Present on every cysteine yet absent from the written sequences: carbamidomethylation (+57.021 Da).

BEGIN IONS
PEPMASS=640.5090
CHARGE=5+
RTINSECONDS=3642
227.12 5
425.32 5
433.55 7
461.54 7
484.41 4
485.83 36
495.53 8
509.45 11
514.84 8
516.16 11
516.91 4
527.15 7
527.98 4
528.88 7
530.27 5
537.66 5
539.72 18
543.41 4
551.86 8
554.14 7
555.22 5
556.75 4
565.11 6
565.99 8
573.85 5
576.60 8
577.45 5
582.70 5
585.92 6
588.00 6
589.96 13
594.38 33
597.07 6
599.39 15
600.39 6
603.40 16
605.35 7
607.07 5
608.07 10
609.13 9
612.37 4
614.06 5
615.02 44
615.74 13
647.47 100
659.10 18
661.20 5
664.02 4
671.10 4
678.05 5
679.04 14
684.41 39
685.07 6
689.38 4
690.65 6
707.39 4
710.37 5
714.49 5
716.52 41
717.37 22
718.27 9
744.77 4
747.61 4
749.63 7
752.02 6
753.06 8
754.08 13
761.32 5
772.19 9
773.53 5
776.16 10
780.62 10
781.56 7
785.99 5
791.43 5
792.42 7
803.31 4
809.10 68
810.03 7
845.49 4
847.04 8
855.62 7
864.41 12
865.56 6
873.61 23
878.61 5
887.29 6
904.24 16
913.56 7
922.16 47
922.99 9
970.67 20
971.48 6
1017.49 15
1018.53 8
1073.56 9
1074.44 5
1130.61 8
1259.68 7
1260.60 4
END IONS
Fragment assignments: 425.32 y3; 845.49 y6; 594.38 y9++; 659.10 y10++; 716.52 y11++; 780.62 y12++; 809.10 y13++; 539.72 y13+++; 873.61 y14++; 922.16 y15++; 615.02 y15+++; 970.67 y16++; 647.47 y16+++; 847.04 y21+++; 661.20 b6; 776.16 b7; 904.24 b8; 1017.49 b9; 509.45 b9++; 1259.68 b11; 679.04 b12++; 864.41 y14-H2O++; 1018.53 b9 13C; 1260.60 b11 13C
Proposed sequence: ADCSNIDKILEPPEGQDEGVWKYEHLR [almost certain]
Molecular formula: C139H212N38O47S
Monoisotopic mass: 3197.5088 Da
Explained intensity: 48%
Bonds covered: 14 of 26
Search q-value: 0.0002
Measured neutral mass: 3197.509 Da

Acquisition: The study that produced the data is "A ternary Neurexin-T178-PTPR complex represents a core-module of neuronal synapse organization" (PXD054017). The study covers Mus musculus and Rattus norvegicus. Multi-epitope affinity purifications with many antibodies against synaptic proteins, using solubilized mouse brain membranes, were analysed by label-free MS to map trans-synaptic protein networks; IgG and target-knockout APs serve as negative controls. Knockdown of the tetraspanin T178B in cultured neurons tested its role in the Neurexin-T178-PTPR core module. Conditions of this sample: material: brain membrane fraction; treatment: affinity purification with anti-GBRG2; method: Orbitrap Elite, CID top10. Enzymatic digestion was performed using trypsin. How were the ions fragmented? By CID. Fragments were measured at unit resolution, so match them within 0.5 m/z.